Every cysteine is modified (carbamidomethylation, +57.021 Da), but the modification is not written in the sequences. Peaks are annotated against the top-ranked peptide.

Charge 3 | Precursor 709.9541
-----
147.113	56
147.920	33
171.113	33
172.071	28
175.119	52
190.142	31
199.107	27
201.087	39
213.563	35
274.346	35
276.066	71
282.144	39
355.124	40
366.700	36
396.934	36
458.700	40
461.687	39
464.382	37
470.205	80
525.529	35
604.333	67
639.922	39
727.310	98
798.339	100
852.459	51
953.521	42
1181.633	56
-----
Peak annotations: 147.113 = y1 +K, 470.205 = y3 +CY, 727.310 = y6 +GAE, 798.339 = y7 +A, 276.066 = b2 +DC, 172.071 = internal GGG
Best hit: DCPTTGGGGGGGGGGGQAGAECYK, probability 60%
Neutral mass: 2126.840 Da

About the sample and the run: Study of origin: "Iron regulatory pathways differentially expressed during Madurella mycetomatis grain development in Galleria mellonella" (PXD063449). The sample was taken from Madurella mycetomatis. Experimental condition: strain: MM55; material: mycelia; treatment: iron limitation; time: 7 days; medium: iron-deplete yeast nitrogen base with glucose and glutamine, pH 6.5; extract: SDS lysate, FASP tryptic digest. Digestion of the proteins employed trypsin. Mass spectrometer Q Exactive, fragmentation HCD.